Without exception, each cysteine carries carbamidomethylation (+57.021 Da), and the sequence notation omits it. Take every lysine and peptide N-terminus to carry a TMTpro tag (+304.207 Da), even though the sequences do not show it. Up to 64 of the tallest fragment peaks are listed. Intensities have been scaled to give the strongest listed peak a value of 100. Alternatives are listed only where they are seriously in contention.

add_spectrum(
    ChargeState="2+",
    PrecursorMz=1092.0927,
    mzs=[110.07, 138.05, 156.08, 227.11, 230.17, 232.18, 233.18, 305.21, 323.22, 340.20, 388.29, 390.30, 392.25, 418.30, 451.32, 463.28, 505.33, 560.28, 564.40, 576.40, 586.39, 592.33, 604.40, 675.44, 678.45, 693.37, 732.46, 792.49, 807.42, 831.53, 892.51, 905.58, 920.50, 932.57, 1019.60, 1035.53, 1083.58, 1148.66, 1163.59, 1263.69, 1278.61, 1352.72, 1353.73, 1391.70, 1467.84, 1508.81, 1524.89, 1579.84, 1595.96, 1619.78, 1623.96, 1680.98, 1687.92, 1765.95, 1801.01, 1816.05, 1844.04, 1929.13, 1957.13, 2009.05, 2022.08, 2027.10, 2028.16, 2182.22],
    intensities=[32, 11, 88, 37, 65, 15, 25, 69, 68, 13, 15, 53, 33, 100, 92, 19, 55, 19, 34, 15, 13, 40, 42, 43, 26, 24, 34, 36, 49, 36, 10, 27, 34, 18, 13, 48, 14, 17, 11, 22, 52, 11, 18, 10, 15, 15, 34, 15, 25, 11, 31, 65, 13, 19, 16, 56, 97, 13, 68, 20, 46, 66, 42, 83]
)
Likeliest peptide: SAETNIDQDINNLK
Assignment confidence: confident
Formula: C80[13C]14H157N21[15N]4O33; Monoisotopic mass: 2182.1727 Da; Intensity explained: 30%; Backbone bonds with an ion: 13 of 13; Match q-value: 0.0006; Protein match: Dystonin (DST, Q03001); Organism: Homo sapiens; Precursor neutral mass: 2182.171 Da; Residues whose order the peaks leave open: none
Identified fragments:
ion	m/z
y1 +K	451.32
y2 +L	564.40
y3 +N	678.45
y4 +N	792.49
y5 +I	905.58
y7 +QD	1148.66
y8 +D	1263.69
b1 +S	392.25
b2 +A	463.28
b3 +E	592.33
b4 +T	693.37
b5 +N	807.42
b6 +I	920.50
b7 +D	1035.53
b8 +Q	1163.59
b9 +D	1278.61
b10 +I	1391.70
b12 +NN	1619.78
a6	892.51
precursor-NH3²⁺	1083.58
tag ion	305.21

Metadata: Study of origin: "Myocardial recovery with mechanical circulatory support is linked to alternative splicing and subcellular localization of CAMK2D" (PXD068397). The biological material was derived from Homo sapiens. Proteins were subjected to digestion with trypsin. The mass spectrometer used for acquisition was Q Exactive HF-X. The peak lists were processed by MaxQuant, which moves fragments of known charge to their 1+ m/z.